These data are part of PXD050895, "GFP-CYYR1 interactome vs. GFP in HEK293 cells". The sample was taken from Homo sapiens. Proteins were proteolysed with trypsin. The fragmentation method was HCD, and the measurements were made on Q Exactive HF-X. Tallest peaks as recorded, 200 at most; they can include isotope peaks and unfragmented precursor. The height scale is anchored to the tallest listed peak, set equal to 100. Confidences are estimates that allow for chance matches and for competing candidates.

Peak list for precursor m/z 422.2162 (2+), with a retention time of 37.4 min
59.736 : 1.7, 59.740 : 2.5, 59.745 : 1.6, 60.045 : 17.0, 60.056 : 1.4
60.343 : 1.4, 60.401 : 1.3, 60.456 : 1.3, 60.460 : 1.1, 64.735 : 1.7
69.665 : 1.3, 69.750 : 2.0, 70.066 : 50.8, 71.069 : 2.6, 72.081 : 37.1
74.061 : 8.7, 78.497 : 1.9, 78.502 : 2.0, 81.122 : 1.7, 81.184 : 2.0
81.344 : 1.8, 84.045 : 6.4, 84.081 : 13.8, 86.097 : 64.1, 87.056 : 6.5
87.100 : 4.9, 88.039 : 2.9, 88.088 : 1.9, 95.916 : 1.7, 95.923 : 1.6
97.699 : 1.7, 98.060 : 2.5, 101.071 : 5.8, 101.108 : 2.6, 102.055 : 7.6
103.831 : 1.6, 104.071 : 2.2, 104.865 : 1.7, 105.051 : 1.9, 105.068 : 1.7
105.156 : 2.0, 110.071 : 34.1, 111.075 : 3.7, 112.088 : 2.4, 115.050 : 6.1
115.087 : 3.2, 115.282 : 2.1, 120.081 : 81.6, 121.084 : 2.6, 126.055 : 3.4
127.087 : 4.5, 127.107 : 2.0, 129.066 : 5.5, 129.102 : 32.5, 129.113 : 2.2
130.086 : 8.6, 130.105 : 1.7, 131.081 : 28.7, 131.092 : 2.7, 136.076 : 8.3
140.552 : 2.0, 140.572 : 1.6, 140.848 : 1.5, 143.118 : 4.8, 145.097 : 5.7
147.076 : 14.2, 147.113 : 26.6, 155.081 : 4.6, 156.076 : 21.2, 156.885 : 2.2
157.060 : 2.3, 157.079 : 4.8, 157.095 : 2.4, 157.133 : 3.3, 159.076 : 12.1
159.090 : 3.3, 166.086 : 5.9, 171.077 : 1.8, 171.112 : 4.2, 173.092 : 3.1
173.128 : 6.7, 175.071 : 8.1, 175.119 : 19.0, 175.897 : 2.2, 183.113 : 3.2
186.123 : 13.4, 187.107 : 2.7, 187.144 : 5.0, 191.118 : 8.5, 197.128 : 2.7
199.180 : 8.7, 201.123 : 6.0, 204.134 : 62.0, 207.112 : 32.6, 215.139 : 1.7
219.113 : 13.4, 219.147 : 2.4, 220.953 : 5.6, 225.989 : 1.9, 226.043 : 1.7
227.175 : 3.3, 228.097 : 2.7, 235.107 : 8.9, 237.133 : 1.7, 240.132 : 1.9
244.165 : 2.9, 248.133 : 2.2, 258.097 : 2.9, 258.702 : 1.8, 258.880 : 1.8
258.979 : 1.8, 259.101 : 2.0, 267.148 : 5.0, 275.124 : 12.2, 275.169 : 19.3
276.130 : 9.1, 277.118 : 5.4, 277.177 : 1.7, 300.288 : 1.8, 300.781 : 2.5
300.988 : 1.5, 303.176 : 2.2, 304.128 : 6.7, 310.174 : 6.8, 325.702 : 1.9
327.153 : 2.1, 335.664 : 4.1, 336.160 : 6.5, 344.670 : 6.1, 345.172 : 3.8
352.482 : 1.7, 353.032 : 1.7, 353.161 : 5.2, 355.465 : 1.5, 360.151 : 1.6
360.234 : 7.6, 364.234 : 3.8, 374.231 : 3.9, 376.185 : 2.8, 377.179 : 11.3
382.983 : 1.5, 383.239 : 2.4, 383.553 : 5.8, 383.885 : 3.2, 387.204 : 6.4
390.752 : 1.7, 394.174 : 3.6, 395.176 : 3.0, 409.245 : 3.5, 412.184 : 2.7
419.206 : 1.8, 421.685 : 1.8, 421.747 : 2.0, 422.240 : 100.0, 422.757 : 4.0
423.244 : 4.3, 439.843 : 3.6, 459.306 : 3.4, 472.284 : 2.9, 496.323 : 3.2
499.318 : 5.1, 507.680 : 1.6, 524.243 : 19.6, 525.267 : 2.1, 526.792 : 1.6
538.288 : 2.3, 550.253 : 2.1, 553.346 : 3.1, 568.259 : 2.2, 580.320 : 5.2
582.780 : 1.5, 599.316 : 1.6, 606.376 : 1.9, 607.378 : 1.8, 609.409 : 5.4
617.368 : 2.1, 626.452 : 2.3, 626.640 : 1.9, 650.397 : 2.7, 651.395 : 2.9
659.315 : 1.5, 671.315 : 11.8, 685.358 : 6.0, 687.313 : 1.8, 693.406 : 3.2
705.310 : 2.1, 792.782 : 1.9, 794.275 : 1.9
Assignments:
147.11,y1
310.17,y2
409.25,y3
538.29,y4
685.36,y5
159.08,b2
129.10,y1-H2O
130.09,y1-NH3
60.05,a1
131.08,a2
376.19,internal FEV
72.08,Imm-V
84.05,Imm-E-H2O
84.08,Imm-K-NH3
101.11,Imm-K
102.06,Imm-E
120.08,Imm-F
136.08,Imm-Y
121.08,Imm-F iso1
130.11,y1-H2O iso1
Suggested sequence: SAFEVYK
Probability: 0.90
Formula: C40H58N8O12; Calculated mass: 842.4174 Da; Error: +0.5 ppm; Explained intensity: 24%; Bonds covered: 5 of 6; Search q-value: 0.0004; Species: Homo sapiens; Observed mass: 842.418 Da
Looks chimeric with: GGPGSTLSFVGKR [z=3] - b2 115.05, y1 175.12, y3 360.23, y4 459.31, y5 606.38, y6 693.41